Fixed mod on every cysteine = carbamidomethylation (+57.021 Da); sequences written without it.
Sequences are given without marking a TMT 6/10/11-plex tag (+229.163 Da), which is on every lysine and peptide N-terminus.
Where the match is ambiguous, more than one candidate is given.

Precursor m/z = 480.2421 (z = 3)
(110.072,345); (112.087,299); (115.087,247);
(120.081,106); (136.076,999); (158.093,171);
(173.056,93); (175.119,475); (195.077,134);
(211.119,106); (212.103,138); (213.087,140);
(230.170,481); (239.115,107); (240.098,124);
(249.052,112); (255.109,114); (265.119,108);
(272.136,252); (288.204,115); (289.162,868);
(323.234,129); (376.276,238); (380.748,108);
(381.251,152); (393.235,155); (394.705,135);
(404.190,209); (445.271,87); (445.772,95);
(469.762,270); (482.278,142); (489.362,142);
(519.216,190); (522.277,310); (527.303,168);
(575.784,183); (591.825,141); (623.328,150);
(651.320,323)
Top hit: YEELRDDNR
How sure: 0.99
Could also be: none close
Molecular formula: C57[13C]4H96N17[15N]O22
Calculated monoisotopic mass: 1437.7051 Da
Error: -0.4 ppm
Backbone bonds with an ion: 7 of 8
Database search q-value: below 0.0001
Organism: Drosophila melanogaster
Order not shown by the fragments: L4-R5
Peaks accounted for: [(112.087, "R-NH3 immonium"), (136.076, "Y immonium"), (158.093, "y(1)-NH3"), (175.119, "y(1)"), (230.170, "whole tag"), (272.136, "y(2)-NH3"), (289.162, "y(2)"), (393.235, "b(1)"), (394.705, "y(6)^2+"), (404.190, "y(3)"), (519.216, "y(4)"), (522.277, "b(2)"), (575.784, "b(7)^2+"), (623.328, "a(3)"), (651.320, "b(3)")]

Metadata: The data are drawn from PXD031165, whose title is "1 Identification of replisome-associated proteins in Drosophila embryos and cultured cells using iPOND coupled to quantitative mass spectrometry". The sample was obtained from Drosophila melanogaster. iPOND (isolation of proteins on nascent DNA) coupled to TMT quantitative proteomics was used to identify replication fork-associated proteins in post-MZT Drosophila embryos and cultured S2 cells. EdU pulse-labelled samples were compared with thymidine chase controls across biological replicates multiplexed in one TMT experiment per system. The sample: extract: iPOND streptavidin pull-down of EdU-labelled nascent chromatin; multiplexed conditions: EdU pulse and thymidine chase replicates. Proteolysis: trypsin. The experiment used HCD for fragmentation.